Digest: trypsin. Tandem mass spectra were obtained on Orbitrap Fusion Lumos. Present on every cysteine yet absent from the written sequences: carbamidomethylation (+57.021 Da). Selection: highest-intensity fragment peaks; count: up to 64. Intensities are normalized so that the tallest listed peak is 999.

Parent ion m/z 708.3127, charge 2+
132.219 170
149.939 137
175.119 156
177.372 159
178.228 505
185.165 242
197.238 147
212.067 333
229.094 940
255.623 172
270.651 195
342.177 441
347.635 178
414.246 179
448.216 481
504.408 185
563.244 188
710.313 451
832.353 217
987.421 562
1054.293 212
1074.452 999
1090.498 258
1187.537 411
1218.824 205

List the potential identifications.
NNLSNYFDSADR
Assignment confidence: secure, 99%

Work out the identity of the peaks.
y1+ = 175.119, b2-NH3+ = 212.067, b2+ = 229.094, b3+ = 342.177, y4+ = 448.216, y5+ = 563.244, y6+ = 710.313, y8+ = 987.421, y9+ = 1074.452, y10+ = 1187.537